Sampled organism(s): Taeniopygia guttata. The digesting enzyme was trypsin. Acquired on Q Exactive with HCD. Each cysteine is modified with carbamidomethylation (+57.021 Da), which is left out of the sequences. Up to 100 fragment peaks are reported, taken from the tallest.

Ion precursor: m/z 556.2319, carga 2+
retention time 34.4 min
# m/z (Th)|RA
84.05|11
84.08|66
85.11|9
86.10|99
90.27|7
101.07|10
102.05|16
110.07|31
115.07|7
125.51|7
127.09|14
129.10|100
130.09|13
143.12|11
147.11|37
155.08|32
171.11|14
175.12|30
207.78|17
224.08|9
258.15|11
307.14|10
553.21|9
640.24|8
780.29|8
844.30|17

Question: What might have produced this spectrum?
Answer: LGPGM[Oxidation]SDMCK - confident

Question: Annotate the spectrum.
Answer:
K-NH3 immonium: 84.08
L/I immonium: 86.10
y1-H2O: 129.10
y1-NH3: 130.09
a2: 143.12
y1: 147.11
b2: 171.11
y2: 307.14
y4: 553.21
y5: 640.24
y7-CH4SO: 780.29
y7: 844.30

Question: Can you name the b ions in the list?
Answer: b2.

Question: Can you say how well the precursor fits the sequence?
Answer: The calculated value is m/z 556.2327, and the resulting error is -1.4 ppm.

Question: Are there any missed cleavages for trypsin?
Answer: No missed cleavages.